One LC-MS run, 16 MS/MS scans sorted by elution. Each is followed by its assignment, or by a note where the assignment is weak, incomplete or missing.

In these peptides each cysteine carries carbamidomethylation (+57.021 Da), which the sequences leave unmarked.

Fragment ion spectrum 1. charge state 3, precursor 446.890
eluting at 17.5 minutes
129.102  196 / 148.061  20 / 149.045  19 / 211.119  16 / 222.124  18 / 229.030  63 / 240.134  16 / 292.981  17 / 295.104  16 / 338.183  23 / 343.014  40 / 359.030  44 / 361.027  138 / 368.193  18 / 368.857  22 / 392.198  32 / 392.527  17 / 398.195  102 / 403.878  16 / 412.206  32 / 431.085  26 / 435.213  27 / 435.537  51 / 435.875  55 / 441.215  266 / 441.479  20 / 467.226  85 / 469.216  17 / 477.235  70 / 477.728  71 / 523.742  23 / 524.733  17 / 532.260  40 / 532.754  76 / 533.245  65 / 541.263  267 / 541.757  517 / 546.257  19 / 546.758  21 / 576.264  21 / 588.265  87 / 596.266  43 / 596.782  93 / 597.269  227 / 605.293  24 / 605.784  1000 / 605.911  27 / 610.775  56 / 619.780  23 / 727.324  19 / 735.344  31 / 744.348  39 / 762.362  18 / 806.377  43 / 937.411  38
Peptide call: KQQMAREYRE, probability 99%
Cleavages seen: 7 of 9; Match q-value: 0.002; Source protein: 14-3-3 protein zeta/delta (YWHAZ, P63104)
Fragment assignments: 148.06 (y1), 240.13 (b2-NH3), 368.19 (b3-NH3), 412.21 (y6++), 441.22 (precursor-NH3+++), 467.23 (y3), 469.22 (y7-NH3++), 477.73 (y7++), 532.75 (y8-H2O++), 533.25 (y8-NH3++), 541.76 (y8++), 596.27 (y4), 596.78 (y9-H2O++), 597.27 (y9-NH3++), 605.78 (y9++), 735.34 (y5-NH3), 806.38 (y6-NH3), 937.41 (y7-NH3)

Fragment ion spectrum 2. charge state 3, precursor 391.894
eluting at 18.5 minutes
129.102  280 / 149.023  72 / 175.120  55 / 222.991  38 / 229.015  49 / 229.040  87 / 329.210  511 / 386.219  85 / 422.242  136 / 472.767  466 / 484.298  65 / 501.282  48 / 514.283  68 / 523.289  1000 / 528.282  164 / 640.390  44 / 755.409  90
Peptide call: KTTADGVARVR, probability 99%
Cleavages seen: 5 of 10; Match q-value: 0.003; Source protein: Glutamate receptor 3 (GRIA3, P42263)
Fragment assignments: 175.12 (y1), 329.21 (y6++), 386.22 (precursor-NH3+++), 422.24 (y8++), 472.77 (y9++), 484.30 (y4-NH3), 514.28 (y10-H2O++), 523.29 (y10++), 640.39 (y6-NH3), 755.41 (y7-NH3)

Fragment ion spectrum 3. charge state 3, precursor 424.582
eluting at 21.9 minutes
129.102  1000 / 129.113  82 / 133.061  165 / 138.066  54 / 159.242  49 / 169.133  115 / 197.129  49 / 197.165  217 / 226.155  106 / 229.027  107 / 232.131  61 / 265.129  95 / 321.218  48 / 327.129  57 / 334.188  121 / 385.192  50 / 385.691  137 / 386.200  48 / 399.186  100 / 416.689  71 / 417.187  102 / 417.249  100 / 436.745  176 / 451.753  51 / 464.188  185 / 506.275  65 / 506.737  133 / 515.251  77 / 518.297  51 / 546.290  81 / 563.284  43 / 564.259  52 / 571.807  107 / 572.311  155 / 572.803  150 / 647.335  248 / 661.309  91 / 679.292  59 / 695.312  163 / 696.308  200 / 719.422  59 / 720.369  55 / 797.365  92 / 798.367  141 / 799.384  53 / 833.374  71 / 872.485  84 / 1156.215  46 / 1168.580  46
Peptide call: KATVPKTEIRE, probability 90%
Cleavages seen: 4 of 10; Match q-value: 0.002; Source protein: Small ribosomal subunit protein eS24 (RPS24, P62847)
Fragment assignments: 129.11 (imm R), 417.25 (y3), 436.75 (y7++), 546.29 (y4), 647.34 (y5), 872.49 (y7)

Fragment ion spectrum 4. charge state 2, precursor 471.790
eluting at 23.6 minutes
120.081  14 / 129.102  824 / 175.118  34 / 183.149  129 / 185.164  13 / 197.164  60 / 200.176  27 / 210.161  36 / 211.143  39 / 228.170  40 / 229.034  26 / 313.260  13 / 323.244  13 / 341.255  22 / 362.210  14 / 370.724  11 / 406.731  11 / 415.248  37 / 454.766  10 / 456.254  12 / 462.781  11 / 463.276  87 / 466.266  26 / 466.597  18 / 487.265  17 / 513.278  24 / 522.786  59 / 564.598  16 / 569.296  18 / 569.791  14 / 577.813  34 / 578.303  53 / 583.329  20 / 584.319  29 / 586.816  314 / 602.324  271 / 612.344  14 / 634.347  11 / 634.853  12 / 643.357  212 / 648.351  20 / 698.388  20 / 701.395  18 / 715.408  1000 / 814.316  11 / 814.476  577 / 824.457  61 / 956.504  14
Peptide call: KVIENRAL, probability 90%
Cleavages seen: 4 of 7; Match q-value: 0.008; Source protein: Tropomyosin alpha-3 chain (TPM3, P06753)
Fragment assignments: 200.18 (a2), 210.16 (b2-H2O), 211.14 (b2-NH3), 228.17 (b2), 313.26 (a3), 323.24 (b3-H2O), 341.26 (b3), 362.21 (b6-NH3++), 370.72 (b6++), 456.25 (y4-NH3), 462.78 (precursor-H2O++), 463.28 (precursor-NH3++), 513.28 (IENR internal), 584.32 (y5-H2O), 602.32 (y5), 698.39 (y6-NH3), 715.41 (y6), 814.48 (y7)

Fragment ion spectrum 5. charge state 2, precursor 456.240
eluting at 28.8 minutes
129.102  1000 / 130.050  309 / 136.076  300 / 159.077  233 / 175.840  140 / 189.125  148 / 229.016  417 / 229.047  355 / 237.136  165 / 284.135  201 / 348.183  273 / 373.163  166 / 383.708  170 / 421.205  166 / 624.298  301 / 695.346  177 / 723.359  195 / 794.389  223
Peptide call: KWHGDVAV, probability 80% / something else, probability 20%
Fragment assignments: 189.13 (y2), 624.30 (b5), 723.36 (b6), 794.39 (b7)

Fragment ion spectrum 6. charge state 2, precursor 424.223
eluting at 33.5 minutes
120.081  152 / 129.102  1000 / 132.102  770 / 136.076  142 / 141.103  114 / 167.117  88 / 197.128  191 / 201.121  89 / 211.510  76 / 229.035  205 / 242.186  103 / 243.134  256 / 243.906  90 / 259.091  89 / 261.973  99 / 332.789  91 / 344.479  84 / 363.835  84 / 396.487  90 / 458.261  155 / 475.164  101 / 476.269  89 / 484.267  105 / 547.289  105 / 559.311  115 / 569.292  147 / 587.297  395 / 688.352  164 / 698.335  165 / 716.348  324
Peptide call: KLSEEEL, probability 65% / KISEEEL, probability 15% / something else, probability 20%
Fragment assignments (top candidate): 132.10 (y1), 242.19 (b2), 243.13 (y2-H2O), 259.09 (EE internal), 458.26 (b4), 475.16 (SEEE internal), 559.31 (a5), 569.29 (b5-H2O), 587.30 (b5), 688.35 (a6), 698.34 (b6-H2O), 716.35 (b6)

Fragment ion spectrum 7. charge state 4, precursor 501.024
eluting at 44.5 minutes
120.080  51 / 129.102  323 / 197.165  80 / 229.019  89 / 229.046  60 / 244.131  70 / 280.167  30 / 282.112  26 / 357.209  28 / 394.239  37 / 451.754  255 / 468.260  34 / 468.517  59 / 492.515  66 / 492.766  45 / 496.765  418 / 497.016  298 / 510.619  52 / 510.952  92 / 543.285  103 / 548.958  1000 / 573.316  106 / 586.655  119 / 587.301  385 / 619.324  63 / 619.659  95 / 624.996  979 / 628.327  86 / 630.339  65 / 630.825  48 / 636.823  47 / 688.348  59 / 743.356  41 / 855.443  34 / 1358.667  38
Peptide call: KLDLRDDKDTIERLRD, probability 98%
Cleavages seen: 8 of 15; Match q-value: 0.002; Source protein: Ras-related C3 botulinum toxin substrate 3 (RAC3, P60763)
Fragment assignments: 244.13 (DK internal), 280.17 (y4++), 357.21 (b3), 451.75 (y7++), 496.77 (precursor-NH3++++), 497.02 (precursor-NH3++++ isotope), 548.96 (y13+++), 573.32 (y9++), 587.30 (y14+++), 625.00 (y15+++), 630.83 (y10++), 688.35 (y11++), 1358.67 (y11-NH3)

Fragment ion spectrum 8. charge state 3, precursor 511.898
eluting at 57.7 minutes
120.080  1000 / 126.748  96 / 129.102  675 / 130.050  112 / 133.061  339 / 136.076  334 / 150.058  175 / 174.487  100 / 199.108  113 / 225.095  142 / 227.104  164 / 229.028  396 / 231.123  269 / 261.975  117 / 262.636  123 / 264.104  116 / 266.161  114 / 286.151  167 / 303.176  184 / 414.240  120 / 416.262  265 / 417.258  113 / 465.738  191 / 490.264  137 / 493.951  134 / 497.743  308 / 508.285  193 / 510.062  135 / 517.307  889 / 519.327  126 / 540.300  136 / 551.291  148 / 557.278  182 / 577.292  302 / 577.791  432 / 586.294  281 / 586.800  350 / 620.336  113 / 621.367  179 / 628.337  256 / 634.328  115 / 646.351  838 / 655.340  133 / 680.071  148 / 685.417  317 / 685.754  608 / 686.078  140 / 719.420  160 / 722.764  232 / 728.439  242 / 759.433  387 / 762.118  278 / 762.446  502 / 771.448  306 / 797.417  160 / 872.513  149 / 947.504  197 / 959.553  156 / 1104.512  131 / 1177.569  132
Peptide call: no confident match
Seems to contain ions of: KHLEINPDHSIIETLRQ, charge 4, m/z 511.53; its peaks: 266.16 (b2), 303.18 (y2), 416.26 (y3), 508.29 (b4), 517.31 (y4), 646.35 (y5), 759.43 (y6), 959.55 (y8)

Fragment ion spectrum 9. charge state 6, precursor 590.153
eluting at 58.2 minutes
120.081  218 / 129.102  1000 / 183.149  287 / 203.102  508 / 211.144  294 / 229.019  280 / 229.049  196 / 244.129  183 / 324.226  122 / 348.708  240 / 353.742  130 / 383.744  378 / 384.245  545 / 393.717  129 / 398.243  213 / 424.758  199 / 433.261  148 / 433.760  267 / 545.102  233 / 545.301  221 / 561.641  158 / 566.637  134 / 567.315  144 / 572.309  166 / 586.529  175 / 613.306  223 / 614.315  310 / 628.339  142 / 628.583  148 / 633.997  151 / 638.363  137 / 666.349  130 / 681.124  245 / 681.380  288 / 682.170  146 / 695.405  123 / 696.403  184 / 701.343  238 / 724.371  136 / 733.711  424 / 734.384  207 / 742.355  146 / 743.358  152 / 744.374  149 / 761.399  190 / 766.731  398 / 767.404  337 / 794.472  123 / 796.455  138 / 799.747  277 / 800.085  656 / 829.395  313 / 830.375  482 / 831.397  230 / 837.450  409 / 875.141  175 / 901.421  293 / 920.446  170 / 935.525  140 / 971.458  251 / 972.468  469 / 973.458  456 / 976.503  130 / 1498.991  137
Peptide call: no confident match

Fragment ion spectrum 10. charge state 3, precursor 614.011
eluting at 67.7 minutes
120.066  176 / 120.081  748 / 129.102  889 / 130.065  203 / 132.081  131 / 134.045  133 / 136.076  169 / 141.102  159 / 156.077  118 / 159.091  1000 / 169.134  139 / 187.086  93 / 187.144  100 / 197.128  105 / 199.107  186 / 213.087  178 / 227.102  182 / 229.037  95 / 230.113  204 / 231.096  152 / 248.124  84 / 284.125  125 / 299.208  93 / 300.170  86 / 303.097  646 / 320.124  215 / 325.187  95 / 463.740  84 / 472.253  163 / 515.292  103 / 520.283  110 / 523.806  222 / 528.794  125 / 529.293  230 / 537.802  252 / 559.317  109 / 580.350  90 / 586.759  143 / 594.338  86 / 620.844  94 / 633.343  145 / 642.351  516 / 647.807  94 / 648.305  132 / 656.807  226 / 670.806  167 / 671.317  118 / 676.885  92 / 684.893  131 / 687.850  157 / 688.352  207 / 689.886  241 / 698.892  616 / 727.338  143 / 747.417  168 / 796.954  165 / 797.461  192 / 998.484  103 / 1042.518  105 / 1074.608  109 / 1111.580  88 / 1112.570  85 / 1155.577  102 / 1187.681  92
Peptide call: no confident match

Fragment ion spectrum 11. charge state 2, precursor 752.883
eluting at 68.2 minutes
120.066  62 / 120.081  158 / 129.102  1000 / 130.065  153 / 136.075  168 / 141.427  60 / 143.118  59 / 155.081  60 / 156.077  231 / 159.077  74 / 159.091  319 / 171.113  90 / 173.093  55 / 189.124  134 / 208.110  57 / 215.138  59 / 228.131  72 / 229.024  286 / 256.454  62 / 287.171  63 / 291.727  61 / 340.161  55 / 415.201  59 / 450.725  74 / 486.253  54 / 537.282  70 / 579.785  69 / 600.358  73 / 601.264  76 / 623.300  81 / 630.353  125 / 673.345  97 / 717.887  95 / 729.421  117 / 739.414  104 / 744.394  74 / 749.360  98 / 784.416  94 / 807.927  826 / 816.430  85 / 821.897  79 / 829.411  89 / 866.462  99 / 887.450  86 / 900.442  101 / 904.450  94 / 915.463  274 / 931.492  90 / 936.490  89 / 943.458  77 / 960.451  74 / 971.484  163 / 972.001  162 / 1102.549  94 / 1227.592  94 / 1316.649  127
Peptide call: KVCIVGSGNWGSAVA, probability 90%
Cleavages seen: 6 of 14; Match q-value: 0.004; Source protein: Glycerol-3-phosphate dehydrogenase 1-like protein (GPD1L, Q8N335)
Fragment assignments: 159.09 (imm W), 171.11 (y2-H2O), 189.12 (y2), 579.79 (b11++), 600.36 (b5), 623.30 (b12++), 744.39 (b7), 784.42 (b8-NH3), 915.46 (b9), 1227.59 (b12-H2O), 1316.65 (b13)

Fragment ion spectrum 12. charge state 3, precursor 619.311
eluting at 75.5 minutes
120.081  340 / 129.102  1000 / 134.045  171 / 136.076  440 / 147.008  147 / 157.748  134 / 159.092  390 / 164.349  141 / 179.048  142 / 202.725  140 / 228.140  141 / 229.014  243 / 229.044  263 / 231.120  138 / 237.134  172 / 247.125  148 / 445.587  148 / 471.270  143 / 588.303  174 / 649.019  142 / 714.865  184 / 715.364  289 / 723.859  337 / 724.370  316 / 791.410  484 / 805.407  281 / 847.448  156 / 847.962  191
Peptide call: KSTMQELNSRLASYLD, probability 90%
Cleavages seen: 5 of 15; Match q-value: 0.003; Source protein: Keratin, type I cytoskeletal 9 (KRT9, P35527)
Fragment assignments: 134.05 (y1), 136.08 (imm Y), 159.09 (b3++), 247.13 (y2), 588.30 (b10++), 714.87 (b13-H2O++), 715.36 (b13-NH3++), 723.86 (b13++), 805.41 (b14++)

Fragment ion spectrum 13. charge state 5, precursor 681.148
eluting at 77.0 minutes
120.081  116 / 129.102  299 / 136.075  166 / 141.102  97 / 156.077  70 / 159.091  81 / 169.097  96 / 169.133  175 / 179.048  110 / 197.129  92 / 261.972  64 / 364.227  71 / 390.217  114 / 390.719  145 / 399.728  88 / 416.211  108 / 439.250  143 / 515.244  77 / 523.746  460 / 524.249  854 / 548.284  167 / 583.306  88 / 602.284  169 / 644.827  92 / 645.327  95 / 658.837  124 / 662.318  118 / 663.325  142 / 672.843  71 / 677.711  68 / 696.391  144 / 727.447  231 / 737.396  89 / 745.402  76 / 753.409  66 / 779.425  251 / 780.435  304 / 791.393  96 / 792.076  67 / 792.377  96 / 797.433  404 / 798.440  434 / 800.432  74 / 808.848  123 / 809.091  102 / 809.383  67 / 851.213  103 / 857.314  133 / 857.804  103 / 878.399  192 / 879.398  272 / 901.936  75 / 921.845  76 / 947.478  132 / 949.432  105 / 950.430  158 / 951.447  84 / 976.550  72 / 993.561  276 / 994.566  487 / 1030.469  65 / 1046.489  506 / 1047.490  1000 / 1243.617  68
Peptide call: unidentified
Seems to contain ions of: KEDPLLTPVPASENPFRE, charge 3, m/z 680.35; its peaks: 548.28 (y4), 583.31 (b5), 696.39 (b6), 878.40 (y7), 949.43 (y8), 993.56 (b9), 1046.49 (y9)

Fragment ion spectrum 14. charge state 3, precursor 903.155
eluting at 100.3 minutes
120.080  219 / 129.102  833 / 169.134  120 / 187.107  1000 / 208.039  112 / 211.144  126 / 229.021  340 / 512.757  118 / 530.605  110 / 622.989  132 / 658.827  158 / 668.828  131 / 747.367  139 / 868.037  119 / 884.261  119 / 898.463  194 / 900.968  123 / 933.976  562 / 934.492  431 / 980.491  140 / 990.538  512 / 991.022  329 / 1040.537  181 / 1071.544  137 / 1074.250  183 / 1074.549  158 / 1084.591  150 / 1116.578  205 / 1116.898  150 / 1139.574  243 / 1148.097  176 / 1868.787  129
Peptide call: KEQALSTLQLEHTSTQALVSELLPA, probability 60% / something else, probability 40%
Fragment assignments: 187.11 (y2), 898.46 (b16++), 933.98 (b17++), 990.54 (b18++), 1074.55 (b20-H2O++), 1139.57 (b21-NH3++), 1148.10 (b21++)

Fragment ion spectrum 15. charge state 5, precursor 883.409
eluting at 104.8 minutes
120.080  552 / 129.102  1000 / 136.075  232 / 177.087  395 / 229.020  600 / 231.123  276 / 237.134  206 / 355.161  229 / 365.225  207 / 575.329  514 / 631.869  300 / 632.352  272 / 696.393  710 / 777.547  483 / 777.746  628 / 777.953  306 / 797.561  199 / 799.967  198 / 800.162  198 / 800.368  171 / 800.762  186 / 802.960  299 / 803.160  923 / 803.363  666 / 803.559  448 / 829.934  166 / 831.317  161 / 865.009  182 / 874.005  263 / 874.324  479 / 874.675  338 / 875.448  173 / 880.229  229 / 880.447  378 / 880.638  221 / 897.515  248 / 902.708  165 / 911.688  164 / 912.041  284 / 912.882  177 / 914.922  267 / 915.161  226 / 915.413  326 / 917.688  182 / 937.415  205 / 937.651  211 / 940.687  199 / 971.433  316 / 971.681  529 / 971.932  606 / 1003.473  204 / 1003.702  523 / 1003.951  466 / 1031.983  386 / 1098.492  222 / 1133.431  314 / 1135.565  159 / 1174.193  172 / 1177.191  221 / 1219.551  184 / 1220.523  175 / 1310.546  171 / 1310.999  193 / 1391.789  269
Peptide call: no confident match

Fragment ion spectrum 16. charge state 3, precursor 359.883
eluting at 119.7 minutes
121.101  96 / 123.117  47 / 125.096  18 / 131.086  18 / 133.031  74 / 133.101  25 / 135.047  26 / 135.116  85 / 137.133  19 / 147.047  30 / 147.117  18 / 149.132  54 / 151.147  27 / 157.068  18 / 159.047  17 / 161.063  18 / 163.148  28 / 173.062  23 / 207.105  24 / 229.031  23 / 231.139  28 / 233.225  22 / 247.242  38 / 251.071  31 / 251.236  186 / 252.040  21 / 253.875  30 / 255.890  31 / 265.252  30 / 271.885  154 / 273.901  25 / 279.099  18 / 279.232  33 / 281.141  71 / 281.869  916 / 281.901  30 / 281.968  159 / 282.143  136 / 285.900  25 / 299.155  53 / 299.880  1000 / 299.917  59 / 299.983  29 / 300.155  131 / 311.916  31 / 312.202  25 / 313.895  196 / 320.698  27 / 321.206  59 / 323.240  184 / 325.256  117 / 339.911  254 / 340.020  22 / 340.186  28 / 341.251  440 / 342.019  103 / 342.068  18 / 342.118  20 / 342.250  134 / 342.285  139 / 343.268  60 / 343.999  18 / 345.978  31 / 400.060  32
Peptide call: no peptide assigned

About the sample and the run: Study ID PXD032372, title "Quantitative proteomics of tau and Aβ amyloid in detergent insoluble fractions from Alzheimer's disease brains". The sample under study is from Homo sapiens. Experimental condition: material: frontal cortex; clinical group: Alzheimer's disease. The proteins were cleaved with Lys-N. Recorded with HCD fragmentation (instrument: Orbitrap Eclipse).